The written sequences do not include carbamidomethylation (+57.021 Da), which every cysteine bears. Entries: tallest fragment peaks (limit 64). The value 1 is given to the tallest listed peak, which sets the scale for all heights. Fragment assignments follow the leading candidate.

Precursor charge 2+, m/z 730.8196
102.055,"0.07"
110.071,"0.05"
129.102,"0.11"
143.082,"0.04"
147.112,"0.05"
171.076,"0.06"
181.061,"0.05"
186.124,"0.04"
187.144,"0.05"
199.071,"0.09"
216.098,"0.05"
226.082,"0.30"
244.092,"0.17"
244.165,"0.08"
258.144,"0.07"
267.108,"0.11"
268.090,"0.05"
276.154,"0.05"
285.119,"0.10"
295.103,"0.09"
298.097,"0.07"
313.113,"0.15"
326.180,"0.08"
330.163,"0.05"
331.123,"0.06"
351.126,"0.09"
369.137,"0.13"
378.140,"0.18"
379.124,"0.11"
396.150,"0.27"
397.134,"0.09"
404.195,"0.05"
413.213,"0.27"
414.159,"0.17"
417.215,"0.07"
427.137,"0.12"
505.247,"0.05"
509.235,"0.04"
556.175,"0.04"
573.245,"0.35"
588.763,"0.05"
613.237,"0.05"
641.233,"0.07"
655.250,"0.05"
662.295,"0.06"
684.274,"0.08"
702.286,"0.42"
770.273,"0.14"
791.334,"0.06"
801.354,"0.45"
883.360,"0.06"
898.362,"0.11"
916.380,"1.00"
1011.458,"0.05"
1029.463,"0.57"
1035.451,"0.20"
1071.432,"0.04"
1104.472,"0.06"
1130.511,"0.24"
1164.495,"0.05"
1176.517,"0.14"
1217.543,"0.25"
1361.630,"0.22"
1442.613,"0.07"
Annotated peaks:
a1 102.055
imm(H) 110.071
y1-H2O 129.102
y1 147.112
a2 216.098
b2-H2O 226.082
b2 244.092
y2-H2O 258.144
internal HE 267.108
y2 276.154
internal CH 298.097
b3-H2O 313.113
internal TLD 330.163
b3 331.123
y3 413.213
b4-H2O 414.159
internal ECH 427.137
y4 573.245
y5-H2O 684.274
y5 702.286
y6 801.354
y7-H2O 898.362
y7 916.380
y8-H2O 1011.458
y8 1029.463
y9 1130.511
y10 1217.543
What it could be:
#1 ENSTLDVECHEK: 99%
Modified residues: only the fixed ones
Chemical formula: C58H93N17O25S
Intensity explained: 63%
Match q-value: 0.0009
Precursor neutral mass: 1459.625 Da
Residues the ladder does not order: E1-N2

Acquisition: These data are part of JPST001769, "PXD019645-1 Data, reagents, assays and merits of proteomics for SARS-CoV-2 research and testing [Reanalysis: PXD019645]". Digest: trypsin. For these measurements the instrument was Orbitrap Fusion Lumos.